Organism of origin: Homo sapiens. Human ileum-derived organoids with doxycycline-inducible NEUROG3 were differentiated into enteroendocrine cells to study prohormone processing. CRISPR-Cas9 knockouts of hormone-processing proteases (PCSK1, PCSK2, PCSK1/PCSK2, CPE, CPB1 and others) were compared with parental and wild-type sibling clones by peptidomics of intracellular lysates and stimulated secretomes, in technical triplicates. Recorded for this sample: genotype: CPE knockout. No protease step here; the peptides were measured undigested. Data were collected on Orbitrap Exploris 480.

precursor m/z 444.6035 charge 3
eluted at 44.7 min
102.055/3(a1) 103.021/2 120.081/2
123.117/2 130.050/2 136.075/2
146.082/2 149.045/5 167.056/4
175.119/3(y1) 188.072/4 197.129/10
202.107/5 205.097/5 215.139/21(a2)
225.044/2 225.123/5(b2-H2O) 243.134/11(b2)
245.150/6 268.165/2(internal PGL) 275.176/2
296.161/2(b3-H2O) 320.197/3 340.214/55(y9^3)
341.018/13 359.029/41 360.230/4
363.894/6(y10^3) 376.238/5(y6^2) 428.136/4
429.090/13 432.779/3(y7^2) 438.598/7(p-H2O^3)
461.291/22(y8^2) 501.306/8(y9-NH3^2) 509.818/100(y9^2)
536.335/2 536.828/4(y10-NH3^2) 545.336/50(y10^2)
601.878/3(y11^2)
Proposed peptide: ELAPGLHLRGIR
ID confidence: 0.99
Runners-up: n/a
Modified residues: none
Calculated mass: 1330.7834 Da
Intensity explained: 70%
Protein match: Tubulointerstitial nephritis antigen-like (TINAGL1, Q9GZM7)
Protein positions: 30-41
Species: Homo sapiens
Precursor neutral mass: 1330.789 Da
Residues the ladder does not order: H7-I11